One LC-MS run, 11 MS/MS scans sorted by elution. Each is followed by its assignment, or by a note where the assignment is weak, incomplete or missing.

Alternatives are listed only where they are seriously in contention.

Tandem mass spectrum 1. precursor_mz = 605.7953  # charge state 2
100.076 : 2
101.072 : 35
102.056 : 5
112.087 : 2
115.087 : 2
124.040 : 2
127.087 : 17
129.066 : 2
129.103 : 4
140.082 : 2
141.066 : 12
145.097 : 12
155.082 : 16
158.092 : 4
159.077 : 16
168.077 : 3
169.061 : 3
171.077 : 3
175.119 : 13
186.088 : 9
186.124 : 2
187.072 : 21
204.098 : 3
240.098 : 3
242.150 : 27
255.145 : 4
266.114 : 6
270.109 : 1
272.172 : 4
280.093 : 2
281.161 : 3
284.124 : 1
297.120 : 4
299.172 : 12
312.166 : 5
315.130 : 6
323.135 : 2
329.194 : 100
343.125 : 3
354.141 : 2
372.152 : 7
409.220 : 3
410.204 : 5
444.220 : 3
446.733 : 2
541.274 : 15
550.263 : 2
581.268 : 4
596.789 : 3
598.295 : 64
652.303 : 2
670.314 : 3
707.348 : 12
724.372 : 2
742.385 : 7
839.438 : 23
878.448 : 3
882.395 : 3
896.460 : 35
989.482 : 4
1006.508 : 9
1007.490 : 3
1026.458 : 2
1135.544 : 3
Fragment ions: none
Likeliest peptide: unidentified

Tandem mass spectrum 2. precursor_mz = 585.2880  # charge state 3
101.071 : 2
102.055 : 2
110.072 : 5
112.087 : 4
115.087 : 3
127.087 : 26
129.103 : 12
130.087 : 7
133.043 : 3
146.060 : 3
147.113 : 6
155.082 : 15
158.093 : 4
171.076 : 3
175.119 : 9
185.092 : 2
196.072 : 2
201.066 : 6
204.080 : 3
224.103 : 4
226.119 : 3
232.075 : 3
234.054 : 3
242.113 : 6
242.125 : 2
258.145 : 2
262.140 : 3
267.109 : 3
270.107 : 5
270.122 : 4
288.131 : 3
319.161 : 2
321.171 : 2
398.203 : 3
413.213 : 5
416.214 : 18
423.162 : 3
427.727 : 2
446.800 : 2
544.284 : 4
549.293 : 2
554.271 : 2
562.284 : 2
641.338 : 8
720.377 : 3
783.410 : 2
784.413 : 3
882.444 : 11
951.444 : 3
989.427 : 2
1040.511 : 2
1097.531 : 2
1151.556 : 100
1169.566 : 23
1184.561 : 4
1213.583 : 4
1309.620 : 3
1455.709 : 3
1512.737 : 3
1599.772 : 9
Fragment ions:
| m/z | ion |
|---|---|
| 147.113 | y1 +K |
| 262.140 | y2 +D |
| 319.161 | y3 +G |
| 416.214 | y4 +P |
| 1455.709 | y14 |
| 1512.737 | y15 +G |
| 1599.772 | y16 +S |
| 155.082 | b2 +GP |
| 242.113 | b3 +S |
| 129.103 | y1-H2O |
| 130.087 | y1-NH3 |
| 398.203 | y4-H2O |
| 1040.511 | y10-H2O |
| 224.103 | b3-H2O |
| 127.087 | a2 |
| 270.107 | int PGD |
| 101.071 | immonium Q |
| 102.055 | immonium E |
| 112.087 | immonium R-NH3 |
Likeliest peptide: GPSGP[+15.9949]QGVRGDKGEPGDK
Certainty: 30%

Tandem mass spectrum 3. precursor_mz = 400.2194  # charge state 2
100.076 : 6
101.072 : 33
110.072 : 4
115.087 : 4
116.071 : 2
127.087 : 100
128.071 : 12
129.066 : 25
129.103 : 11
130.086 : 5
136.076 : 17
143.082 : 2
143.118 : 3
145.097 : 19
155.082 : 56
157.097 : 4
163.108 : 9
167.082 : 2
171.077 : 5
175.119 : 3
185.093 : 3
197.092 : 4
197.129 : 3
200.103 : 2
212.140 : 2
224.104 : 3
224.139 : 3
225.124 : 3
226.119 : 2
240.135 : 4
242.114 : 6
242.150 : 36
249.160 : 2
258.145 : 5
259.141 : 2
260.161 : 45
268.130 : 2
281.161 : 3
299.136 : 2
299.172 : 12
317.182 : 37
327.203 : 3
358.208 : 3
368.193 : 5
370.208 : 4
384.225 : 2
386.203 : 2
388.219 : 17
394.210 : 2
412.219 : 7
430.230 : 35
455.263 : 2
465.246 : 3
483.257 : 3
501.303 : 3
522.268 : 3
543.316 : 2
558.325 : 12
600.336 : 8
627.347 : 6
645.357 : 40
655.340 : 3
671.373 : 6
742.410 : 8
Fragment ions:
| m/z | ion |
|---|---|
| 260.161 | y2 +P[+15.9949]K |
| 317.182 | y3 +G |
| 388.219 | y4 +A |
| 501.303 | y5 +L |
| 558.325 | y6 +G |
| 645.357 | y7 +S |
| 742.410 | y8 +P |
| 155.082 | b2 +GP |
| 242.114 | b3 +S |
| 299.136 | b4 +G |
| 412.219 | b5 +L |
| 483.257 | b6 +A |
| 129.103 | y1-H2O |
| 130.086 | y1-NH3 |
| 242.150 | y2-H2O |
| 299.172 | y3-H2O |
| 370.208 | y4-H2O |
| 627.347 | y7-H2O |
| 224.104 | b3-H2O |
| 394.210 | b5-H2O |
| 465.246 | b6-H2O |
| 522.268 | b7-H2O |
| 127.087 | a2 |
| 384.225 | a5 |
| 455.263 | a6 |
| 101.072 | int AG-CO |
| 129.066 | int AG |
| 143.082 | int GP[+15.9949]-CO |
| 157.097 | int PS-CO |
| 167.082 | int PS-H2O |
| 171.077 | int GP[+15.9949] |
| 185.093 | int PS |
| 240.135 | int SGL-H2O |
| 258.145 | int SGL |
Likeliest peptide: GPSGLAGP[+15.9949]K
Certainty: 75%

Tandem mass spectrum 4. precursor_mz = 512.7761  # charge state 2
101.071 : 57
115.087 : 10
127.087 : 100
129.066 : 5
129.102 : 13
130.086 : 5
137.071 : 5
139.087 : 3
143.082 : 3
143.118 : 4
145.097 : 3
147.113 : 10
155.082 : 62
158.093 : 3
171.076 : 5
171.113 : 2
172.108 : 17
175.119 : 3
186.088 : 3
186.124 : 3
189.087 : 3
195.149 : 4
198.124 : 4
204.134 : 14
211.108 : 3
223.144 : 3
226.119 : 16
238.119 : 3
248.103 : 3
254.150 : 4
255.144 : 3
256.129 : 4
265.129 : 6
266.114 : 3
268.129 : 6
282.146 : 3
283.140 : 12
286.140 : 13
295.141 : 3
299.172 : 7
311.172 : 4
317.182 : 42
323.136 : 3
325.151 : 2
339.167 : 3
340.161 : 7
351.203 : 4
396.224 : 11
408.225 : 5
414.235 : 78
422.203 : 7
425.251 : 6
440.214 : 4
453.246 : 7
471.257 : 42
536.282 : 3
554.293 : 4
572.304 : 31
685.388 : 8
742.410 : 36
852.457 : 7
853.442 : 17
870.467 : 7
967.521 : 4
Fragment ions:
| m/z | ion |
|---|---|
| 147.113 | y1 +K |
| 204.134 | y2 +G |
| 317.182 | y3 +P[+15.9949] |
| 414.235 | y4 +P |
| 471.257 | y5 +G |
| 572.304 | y6 +T |
| 685.388 | y7 +L |
| 742.410 | y8 +G |
| 870.467 | y9 +Q |
| 967.521 | y10 +P |
| 155.082 | b2 +GP |
| 283.140 | b3 +Q |
| 340.161 | b4 +G |
| 453.246 | b5 +L |
| 554.293 | b6 +T |
| 129.102 | y1-H2O |
| 130.086 | y1-NH3 |
| 186.124 | y2-H2O |
| 299.172 | y3-H2O |
| 396.224 | y4-H2O |
| 852.457 | y9-H2O |
| 853.442 | y9-NH3 |
| 137.071 | b2-H2O |
| 265.129 | b3-H2O |
| 266.114 | b3-NH3 |
| 323.136 | b4-NH3 |
| 536.282 | b6-H2O |
| 127.087 | a2 |
| 255.144 | a3 |
| 425.251 | a5 |
| 143.082 | int P[+15.9949]G-CO |
| 143.118 | int GL-CO |
| 158.093 | int QG-CO |
| 171.076 | int P[+15.9949]G |
| 171.113 | int GL |
| 186.088 | int QG |
| 198.124 | int PQ-CO |
| 211.108 | int PP[+15.9949] |
| 226.119 | int PQ |
| 238.119 | int TGP-H2O |
| 256.129 | int TGP |
| 268.129 | int GPP[+15.9949] |
| 325.151 | int GPP[+15.9949]G |
| 101.071 | immonium Q |
Likeliest peptide: GPQGLTGPP[+15.9949]GK
Certainty: 75%

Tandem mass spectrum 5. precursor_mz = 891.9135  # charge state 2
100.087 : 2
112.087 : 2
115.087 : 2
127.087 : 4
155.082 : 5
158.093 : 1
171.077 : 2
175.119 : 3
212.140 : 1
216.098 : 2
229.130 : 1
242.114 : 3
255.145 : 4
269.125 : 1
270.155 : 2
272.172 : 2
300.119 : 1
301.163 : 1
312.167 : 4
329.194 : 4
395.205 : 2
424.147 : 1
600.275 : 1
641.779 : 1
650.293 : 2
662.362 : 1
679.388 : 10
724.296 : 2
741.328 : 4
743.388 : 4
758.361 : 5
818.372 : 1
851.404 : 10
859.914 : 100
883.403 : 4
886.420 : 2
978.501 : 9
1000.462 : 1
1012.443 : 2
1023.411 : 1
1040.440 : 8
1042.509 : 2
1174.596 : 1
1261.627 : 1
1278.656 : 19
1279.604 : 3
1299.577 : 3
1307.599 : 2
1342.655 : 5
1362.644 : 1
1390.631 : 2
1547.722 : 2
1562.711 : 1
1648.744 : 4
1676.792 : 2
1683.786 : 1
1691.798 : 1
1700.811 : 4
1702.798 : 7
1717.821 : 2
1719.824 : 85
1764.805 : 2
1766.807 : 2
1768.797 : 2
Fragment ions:
| m/z | ion |
|---|---|
| 175.119 | y1 +R |
| 272.172 | y2 +P |
| 329.194 | y3 +G |
| 743.388 | y7 |
| 1042.509 | y10 +P[+15.9949]GE |
| 1342.655 | y13 +SGR |
| 155.082 | b2 +GP |
| 269.125 | b3 +N |
| 741.328 | b8 |
| 1040.440 | b11 +P[+15.9949]GE |
| 1307.599 | b14 +PGL |
| 158.093 | y1-NH3 |
| 255.145 | y2-NH3 |
| 312.167 | y3-NH3 |
| 679.388 | y7-CH4SO |
| 978.501 | y10-CH4SO |
| 1278.656 | y13-CH4SO |
| 424.147 | b5-NH3 |
| 724.296 | b8-NH3 |
| 1023.411 | b11-NH3 |
| 1390.631 | b15-CH4SO |
| 127.087 | a2 |
| 1012.443 | a11 |
| 1279.604 | a14 |
| 859.914 | p-CH4SO^2+ |
| 883.403 | p-NH3^2+ |
| 112.087 | immonium R-NH3 |
Likeliest peptide: GPNGDSGRP[+15.9949]GEPGLM[+15.9949]GPR
Certainty: 45%
Close rivals: GPNGDSGRP[+15.9949]GEP[+15.9949]GLMGPR [25%]

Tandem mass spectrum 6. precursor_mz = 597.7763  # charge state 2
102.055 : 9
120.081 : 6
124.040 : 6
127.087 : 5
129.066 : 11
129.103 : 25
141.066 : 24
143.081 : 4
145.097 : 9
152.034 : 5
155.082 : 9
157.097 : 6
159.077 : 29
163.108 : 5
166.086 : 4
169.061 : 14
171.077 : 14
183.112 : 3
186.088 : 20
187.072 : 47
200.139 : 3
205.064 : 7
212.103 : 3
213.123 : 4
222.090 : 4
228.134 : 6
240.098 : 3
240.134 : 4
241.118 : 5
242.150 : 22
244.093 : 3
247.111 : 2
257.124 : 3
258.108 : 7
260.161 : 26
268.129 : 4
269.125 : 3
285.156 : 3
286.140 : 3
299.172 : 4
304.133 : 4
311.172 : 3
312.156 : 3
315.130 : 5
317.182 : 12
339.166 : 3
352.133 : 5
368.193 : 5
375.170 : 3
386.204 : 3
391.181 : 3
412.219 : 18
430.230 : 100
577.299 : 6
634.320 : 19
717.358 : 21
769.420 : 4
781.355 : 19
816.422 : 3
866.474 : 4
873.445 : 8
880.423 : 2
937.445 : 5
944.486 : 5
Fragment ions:
| m/z | ion |
|---|---|
| 260.161 | y2 +P[+15.9949]K |
| 317.182 | y3 +G |
| 430.230 | y4 +P[+15.9949] |
| 577.299 | y5 +F |
| 634.320 | y6 +G |
| 129.103 | y1-H2O |
| 242.150 | y2-H2O |
| 299.172 | y3-H2O |
| 412.219 | y4-H2O |
| 375.170 | int GFP[+15.9949]G |
| 120.081 | immonium F |
Likeliest peptide: GFPGDSGFP[+15.9949]GP[+15.9949]K
Certainty: 40%

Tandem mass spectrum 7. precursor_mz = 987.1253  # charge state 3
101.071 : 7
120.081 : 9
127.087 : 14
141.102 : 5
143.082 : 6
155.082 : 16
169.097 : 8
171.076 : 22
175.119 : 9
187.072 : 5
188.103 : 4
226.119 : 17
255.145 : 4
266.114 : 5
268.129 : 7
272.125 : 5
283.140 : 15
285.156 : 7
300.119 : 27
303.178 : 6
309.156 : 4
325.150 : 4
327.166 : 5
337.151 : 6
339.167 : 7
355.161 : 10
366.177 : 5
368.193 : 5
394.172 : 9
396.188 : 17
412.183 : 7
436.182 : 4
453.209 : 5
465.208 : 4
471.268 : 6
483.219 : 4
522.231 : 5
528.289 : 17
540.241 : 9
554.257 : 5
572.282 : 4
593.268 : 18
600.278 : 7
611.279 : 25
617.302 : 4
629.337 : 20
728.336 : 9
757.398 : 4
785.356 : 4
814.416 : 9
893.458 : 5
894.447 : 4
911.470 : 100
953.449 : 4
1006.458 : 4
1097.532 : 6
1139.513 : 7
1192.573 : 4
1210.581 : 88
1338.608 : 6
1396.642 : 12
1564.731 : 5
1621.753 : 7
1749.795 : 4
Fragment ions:
| m/z | ion |
|---|---|
| 175.119 | y1 +R |
| 303.178 | y3 +GA |
| 471.268 | y5 +PA |
| 528.289 | y6 +G |
| 629.337 | y7 +T |
| 757.398 | y8 +Q |
| 814.416 | y9 +G |
| 911.470 | y10 +P |
| 1097.532 | y12 +GE |
| 1210.581 | y13 +P[+15.9949] |
| 1396.642 | y15 +GE |
| 1564.731 | y17 +PA |
| 1621.753 | y18 +G |
| 155.082 | b2 +GP |
| 268.129 | b3 +P[+15.9949] |
| 325.150 | b4 +G |
| 396.188 | b5 +A |
| 483.219 | b6 +S |
| 540.241 | b7 +G |
| 611.279 | b8 +A |
| 1006.458 | b12 |
| 1338.608 | b15 +GFQ |
| 1749.795 | b20 |
| 893.458 | y10-H2O |
| 894.447 | y10-NH3 |
| 1192.573 | y13-H2O |
| 465.208 | b6-H2O |
| 522.231 | b7-H2O |
| 593.268 | b8-H2O |
| 127.087 | a2 |
| 368.193 | a5 |
| 141.102 | int PA-CO |
| 143.082 | int P[+15.9949]G-CO |
| 169.097 | int PA |
| 171.076 | int P[+15.9949]G |
| 187.072 | int GE |
| 226.119 | int PQ |
| 283.140 | int GPQ |
| 300.119 | int GEP[+15.9949] |
| 327.166 | int TGPA |
| 339.167 | int PP[+15.9949]GA |
| 355.161 | int PAGE |
| 412.183 | int EPGQ |
| 453.209 | int P[+15.9949]GPQG |
| 600.278 | int P[+15.9949]GPQGF |
| 101.071 | immonium Q |
| 120.081 | immonium F |
Likeliest peptide: GPP[+15.9949]GASGAP[+15.9949]GPQGFQGPAGEP[+15.9949]GEPGQTGPAGAR
Certainty: 65%

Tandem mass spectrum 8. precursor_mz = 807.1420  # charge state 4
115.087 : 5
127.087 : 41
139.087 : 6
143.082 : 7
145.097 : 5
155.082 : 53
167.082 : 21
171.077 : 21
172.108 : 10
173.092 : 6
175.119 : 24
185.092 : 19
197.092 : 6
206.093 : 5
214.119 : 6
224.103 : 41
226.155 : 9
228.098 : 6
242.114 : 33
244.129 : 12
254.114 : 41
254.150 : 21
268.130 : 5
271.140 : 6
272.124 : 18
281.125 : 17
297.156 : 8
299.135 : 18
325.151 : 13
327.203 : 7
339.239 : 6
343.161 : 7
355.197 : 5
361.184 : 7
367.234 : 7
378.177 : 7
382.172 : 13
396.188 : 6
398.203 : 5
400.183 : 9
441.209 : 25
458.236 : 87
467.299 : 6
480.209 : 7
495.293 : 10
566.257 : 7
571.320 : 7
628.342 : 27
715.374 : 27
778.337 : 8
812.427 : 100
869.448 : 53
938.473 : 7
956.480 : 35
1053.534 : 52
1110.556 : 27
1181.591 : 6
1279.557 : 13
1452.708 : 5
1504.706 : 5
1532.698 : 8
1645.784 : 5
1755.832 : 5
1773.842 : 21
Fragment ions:
| m/z | ion |
|---|---|
| 175.119 | y1 +R |
| 361.184 | y3 +GE |
| 458.236 | y4 +P |
| 571.320 | y5 +L |
| 628.342 | y6 +G |
| 715.374 | y7 +S |
| 812.427 | y8 +P |
| 869.448 | y9 +G |
| 956.480 | y10 +S |
| 1053.534 | y11 +P |
| 1110.556 | y12 +G |
| 1181.591 | y13 +A |
| 1452.708 | y16 +P[+15.9949]GT |
| 155.082 | b2 +GP |
| 242.114 | b3 +S |
| 299.135 | b4 +G |
| 396.188 | b5 +P |
| 566.257 | b7 +P[+15.9949]G |
| 778.337 | b9 +PD |
| 1532.698 | b17 |
| 1645.784 | b18 +L |
| 1773.842 | b20 +GA |
| 441.209 | y4-NH3 |
| 398.203 | y8-NH3^2+ |
| 938.473 | y10-H2O |
| 224.103 | b3-H2O |
| 281.125 | b4-H2O |
| 378.177 | b5-H2O |
| 1755.832 | b20-H2O |
| 127.087 | a2 |
| 214.119 | a3 |
| 271.140 | a4 |
| 1504.706 | a17 |
| 143.082 | int P[+15.9949]G-CO |
| 145.097 | int TA-CO |
| 167.082 | int PS-H2O |
| 171.077 | int P[+15.9949]G |
| 173.092 | int TA |
| 185.092 | int PS |
| 254.114 | int P[+15.9949]GT-H2O |
| 268.130 | int GPP[+15.9949] |
| 272.124 | int P[+15.9949]GT |
| 325.151 | int GPP[+15.9949]G |
| 327.203 | int GVLG |
| 343.161 | int AP[+15.9949]GT |
| 355.197 | int LGAP[+15.9949] |
| 400.183 | int P[+15.9949]GTAG |
| 480.209 | int PP[+15.9949]GPD |
Likeliest peptide: GPSGPP[+15.9949]GPDGNKGEP[+15.9949]GVLGAP[+15.9949]GTAGPSGPSGLPGER
Certainty: 50%
Close rivals: GPSGPP[+15.9949]GP[+15.9949]DGNKGEPGVLGAP[+15.9949]GTAGPSGPSGLPGER [20%]

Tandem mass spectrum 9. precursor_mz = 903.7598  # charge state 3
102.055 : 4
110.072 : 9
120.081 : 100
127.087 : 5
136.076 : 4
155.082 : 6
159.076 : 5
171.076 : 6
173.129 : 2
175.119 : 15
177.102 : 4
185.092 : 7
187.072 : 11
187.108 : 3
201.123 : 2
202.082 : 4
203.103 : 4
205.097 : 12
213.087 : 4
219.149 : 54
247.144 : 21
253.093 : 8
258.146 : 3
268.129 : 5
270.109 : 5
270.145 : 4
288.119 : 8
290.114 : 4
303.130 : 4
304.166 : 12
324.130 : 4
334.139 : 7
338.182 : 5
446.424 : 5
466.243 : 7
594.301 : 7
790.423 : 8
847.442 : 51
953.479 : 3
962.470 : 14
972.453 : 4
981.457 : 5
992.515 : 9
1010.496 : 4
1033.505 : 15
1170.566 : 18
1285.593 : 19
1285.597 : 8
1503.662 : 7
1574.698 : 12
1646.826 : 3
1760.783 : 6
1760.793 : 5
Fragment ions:
| m/z | ion |
|---|---|
| 175.119 | y1 +R |
| 338.182 | y2 +Y |
| 466.243 | y3 +Q |
| 594.301 | y4 +Q |
| 790.423 | y6 +PV |
| 847.442 | y7 +G |
| 962.470 | y8 +D |
| 1033.505 | y9 +A |
| 1170.566 | y10 +H |
| 1285.593 | y11 +D |
| 1503.662 | y12 +W[+31.9898] |
| 1574.698 | y13 +A |
| 1760.793 | y15 +SV |
| 247.144 | b2 +VF |
| 304.166 | b3 +G |
| 972.453 | y17-NH3^2+ |
| 219.149 | a2 |
| 127.087 | int GP-CO |
| 155.082 | int GP |
| 159.076 | int GE-CO |
| 173.129 | int SL-CO |
| 177.102 | int FG-CO |
| 185.092 | int TT-H2O |
| 187.072 | int GE |
| 187.108 | int SV |
| 201.123 | int SL |
| 202.082 | int NS |
| 203.103 | int TT |
| 205.097 | int FG |
| 253.093 | int DH |
| 258.146 | int SVA |
| 270.109 | int DGP |
| 288.119 | int GET |
| 290.114 | int AW[+31.9898] |
| 303.130 | int TNS |
| 324.130 | int DHA |
| 334.139 | int FGE |
| 102.055 | immonium E |
| 110.072 | immonium H |
| 120.081 | immonium F |
| 136.076 | immonium Y |
Likeliest peptide: VFGETTNSLSVAW[+31.9898]DHADGPVQQYR
Certainty: 90%

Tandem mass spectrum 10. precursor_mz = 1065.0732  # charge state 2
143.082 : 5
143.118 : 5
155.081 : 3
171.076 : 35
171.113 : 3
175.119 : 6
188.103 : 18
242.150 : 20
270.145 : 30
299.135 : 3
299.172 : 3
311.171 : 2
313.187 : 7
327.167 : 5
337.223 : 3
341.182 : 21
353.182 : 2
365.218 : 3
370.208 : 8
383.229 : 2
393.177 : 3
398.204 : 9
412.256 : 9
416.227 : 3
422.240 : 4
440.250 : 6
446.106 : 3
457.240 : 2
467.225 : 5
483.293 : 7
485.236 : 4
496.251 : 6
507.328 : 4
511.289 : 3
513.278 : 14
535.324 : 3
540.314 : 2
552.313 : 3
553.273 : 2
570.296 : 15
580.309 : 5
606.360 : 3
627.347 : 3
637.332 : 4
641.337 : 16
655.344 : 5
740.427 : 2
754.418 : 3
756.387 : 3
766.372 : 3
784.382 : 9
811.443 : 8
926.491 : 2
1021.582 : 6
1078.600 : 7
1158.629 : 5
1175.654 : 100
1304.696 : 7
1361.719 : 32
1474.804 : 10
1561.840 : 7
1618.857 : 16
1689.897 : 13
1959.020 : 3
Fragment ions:
| m/z | ion |
|---|---|
| 175.119 | y1 +R |
| 416.227 | y4 +P[+15.9949]GA |
| 513.278 | y5 +P |
| 570.296 | y6 +G |
| 641.337 | y7 +A |
| 754.418 | y8 +I |
| 811.443 | y9 +G |
| 1021.582 | y11 +PL |
| 1078.600 | y12 +G |
| 1175.654 | y13 +P |
| 1304.696 | y14 +E |
| 1361.719 | y15 +G |
| 1474.804 | y16 +L |
| 1561.840 | y17 +S |
| 1618.857 | y18 +G |
| 1689.897 | y19 +A |
| 1959.020 | y22 +P[+15.9949]GV |
| 171.113 | b2 +GL |
| 341.182 | b4 +P[+15.9949]G |
| 440.250 | b5 +V |
| 511.289 | b6 +A |
| 655.344 | b8 +GS |
| 496.251 | y5-NH3 |
| 553.273 | y6-NH3 |
| 1158.629 | y13-NH3 |
| 422.240 | b5-H2O |
| 637.332 | b8-H2O |
| 143.118 | a2 |
| 313.187 | a4 |
| 412.256 | a5 |
| 483.293 | a6 |
| 627.347 | a8 |
| 143.082 | int P[+15.9949]G-CO |
| 155.081 | int PG |
| 171.076 | int P[+15.9949]G |
| 242.150 | int GIA |
| 270.145 | int P[+15.9949]GV |
| 299.172 | int GIAG |
| 365.218 | int PGPL |
| 383.229 | int LP[+15.9949]GV |
| 398.204 | int P[+15.9949]GVAG |
| 485.236 | int P[+15.9949]GVAGS |
| 535.324 | int PGPLGI |
Likeliest peptide: GLP[+15.9949]GVAGSLGEPGPLGIAGPP[+15.9949]GAR
Certainty: 70%

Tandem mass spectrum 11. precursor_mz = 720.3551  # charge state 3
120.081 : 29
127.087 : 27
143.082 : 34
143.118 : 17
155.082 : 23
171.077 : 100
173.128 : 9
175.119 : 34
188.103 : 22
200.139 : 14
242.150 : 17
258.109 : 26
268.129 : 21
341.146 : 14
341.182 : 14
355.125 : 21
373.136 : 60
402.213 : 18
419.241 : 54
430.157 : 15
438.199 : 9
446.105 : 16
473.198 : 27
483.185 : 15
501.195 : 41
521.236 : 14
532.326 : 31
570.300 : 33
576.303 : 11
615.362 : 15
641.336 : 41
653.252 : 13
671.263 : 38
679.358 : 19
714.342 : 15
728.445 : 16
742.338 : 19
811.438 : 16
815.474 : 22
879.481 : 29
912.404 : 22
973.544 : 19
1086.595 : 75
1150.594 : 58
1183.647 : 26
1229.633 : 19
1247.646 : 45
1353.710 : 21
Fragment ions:
| m/z | ion |
|---|---|
| 175.119 | y1 +R |
| 419.241 | y3 +PF |
| 532.326 | y4 +L |
| 679.358 | y5 +M[+15.9949] |
| 879.481 | y7 +SL |
| 1150.594 | y10 +P[+15.9949]GT |
| 1247.646 | y11 +P |
| 242.150 | b3 +AGL |
| 742.338 | b9 |
| 912.404 | b11 +P[+15.9949]G |
| 402.213 | y3-NH3 |
| 615.362 | y5-CH4SO |
| 728.445 | y6-CH4SO |
| 815.474 | y7-CH4SO |
| 973.544 | y9-CH4SO |
| 1086.595 | y10-CH4SO |
| 1183.647 | y11-CH4SO |
| 1229.633 | y11-H2O |
| 1353.710 | y13-CH4SO |
| 714.342 | a9 |
| 258.109 | int P[+15.9949]GS |
| 268.129 | int P[+15.9949]GP |
| 341.182 | int GLP[+15.9949]G |
| 373.136 | int P[+15.9949]GSD |
| 430.157 | int P[+15.9949]GSDG |
| 438.199 | int P[+15.9949]GPP[+15.9949]G |
| 501.195 | int P[+15.9949]GSDGA |
| 120.081 | immonium F |
Likeliest peptide: AGLP[+15.9949]GSDGAP[+15.9949]GPP[+15.9949]GTSLM[+15.9949]LPFR
Certainty: 35%

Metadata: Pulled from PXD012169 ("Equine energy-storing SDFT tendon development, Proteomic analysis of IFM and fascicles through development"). Organism(s): Equus caballus. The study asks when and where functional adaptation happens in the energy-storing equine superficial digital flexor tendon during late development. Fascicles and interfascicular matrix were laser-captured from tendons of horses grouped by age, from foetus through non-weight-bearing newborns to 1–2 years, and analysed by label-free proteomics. Laser capture microdissection of frozen SDFT sections; RapiGest solubilisation, trypsin digestion; UltiMate 3000 nanoLC on a 1 h gradient coupled to Q Exactive; label-free quantification in PEAKS. Sample conditions: material: superficial digital flexor tendon fascicles; time: foetus (6-9 months gestation). Proteins were subjected to digestion with trypsin. Data acquired on Q Exactive.